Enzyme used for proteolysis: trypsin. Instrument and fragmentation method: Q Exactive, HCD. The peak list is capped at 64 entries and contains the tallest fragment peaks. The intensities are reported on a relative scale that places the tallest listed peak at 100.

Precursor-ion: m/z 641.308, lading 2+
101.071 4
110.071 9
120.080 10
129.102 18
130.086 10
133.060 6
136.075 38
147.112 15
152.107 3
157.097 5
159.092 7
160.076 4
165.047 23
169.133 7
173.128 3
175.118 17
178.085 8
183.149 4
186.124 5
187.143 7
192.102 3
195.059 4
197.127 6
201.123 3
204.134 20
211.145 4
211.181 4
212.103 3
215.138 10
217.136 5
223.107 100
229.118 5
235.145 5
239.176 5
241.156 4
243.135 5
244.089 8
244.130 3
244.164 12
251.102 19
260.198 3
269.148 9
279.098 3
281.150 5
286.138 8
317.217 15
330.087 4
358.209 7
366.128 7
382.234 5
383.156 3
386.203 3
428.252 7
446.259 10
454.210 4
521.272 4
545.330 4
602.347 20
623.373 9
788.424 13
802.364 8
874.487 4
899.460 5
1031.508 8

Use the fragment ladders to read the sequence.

The precursor at m/z 641.308, charge 2+, has a neutral mass of 1280.601 Da.

y-ion ladder, read starting at the C-terminus, from H2O plus a proton (19.018):
y1 147.112: +128.094 = K
y2 204.134: +57.022 = G
y3 317.217: +113.083 = L/I
y4 446.259: +129.042 = E
y5 545.330: +99.071 = V
y6 602.347: +57.017 = G
y7 788.424: +186.077 = W
y9 1031.508: +243.084 = possibly D + Q, or E + N, or G + W (order not shown)
Interval from the last y ion to the full peptide (MH+): 250.10 = possibly S + Y (order not shown)

Beginning at a proton (1.007), read the b ions from the N-terminus:
b2 251.102: +250.095 = possibly S + Y (order not shown)
b3 366.128: +115.026 = D

The complement of y 788.424 lies 128.06 from b 366.128: Q

The steps fix [250.095]DQWGVELGK, where a mass stands for residues that they leave open. Each L may be isoleucine.

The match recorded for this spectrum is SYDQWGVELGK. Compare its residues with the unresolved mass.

250.095: SY, 250.095 by calculation
Calculated mass 1280.604 Da; observed 1280.601 Da.

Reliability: 99%
Interpreted peaks: 147.112 y(1); 204.134 y(2); 317.217 y(3); 446.259 y(4); 545.330 y(5); 602.347 y(6); 788.424 y(7); 1031.508 y(9); 251.102 b(2); 366.128 b(3); 129.102 y(1)-H2O; 130.086 y(1)-NH3; 186.124 y(2)-H2O; 428.252 y(4)-H2O; 386.203 y(7)-NH3^2+; 899.460 y(8)-NH3; 223.107 a(2); 157.097 int(GV); 201.123 int(VE-CO); 215.138 int(EL-CO); 229.118 int(VE); 243.135 int(EL); 244.089 int(DQ); 279.098 int(YD); 286.138 int(GVE); 101.071 Imm-Q; 136.075 Imm-Y; 159.092 Imm-W